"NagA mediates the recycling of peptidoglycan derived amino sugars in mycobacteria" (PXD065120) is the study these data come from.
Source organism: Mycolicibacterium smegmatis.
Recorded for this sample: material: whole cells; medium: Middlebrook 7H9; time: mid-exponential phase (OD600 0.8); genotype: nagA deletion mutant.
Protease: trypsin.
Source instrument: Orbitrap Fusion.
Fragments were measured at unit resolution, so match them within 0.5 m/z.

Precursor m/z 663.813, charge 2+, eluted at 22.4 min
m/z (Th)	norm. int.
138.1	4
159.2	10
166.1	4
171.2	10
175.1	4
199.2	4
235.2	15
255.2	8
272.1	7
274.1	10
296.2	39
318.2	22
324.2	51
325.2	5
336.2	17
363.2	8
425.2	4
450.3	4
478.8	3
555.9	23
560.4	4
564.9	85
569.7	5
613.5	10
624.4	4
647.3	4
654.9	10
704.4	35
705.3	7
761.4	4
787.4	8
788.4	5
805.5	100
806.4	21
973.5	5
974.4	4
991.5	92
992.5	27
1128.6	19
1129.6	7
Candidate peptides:
- TPHWTGSSNSPR (99%)
Formula: C56H83N19O19
Calculated monoisotopic mass: 1325.6113 Da
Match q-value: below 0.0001
Observed mass: 1325.611 Da
Stretches of unproven order: S8-S10
Fragment ions: {"159.2": "Imm-W", "171.2": "a2", "175.1": "y1", "199.2": "b2", "255.2": "y2-NH3", "272.1": "y2", "318.2": "b3-H2O", "324.2": "y6^2", "336.2": "b3", "555.9": "y10-H2O^2", "560.4": "y5", "564.9": "y10^2", "613.5": "y11^2", "647.3": "y6", "654.9": "precursor-H2O^2", "704.4": "y7", "705.3": "y7 iso1", "787.4": "y8-H2O", "805.5": "y8", "806.4": "y8 iso1", "973.5": "y9-H2O", "991.5": "y9", "992.5": "y9 iso1", "1128.6": "y10", "1129.6": "y10 iso1"}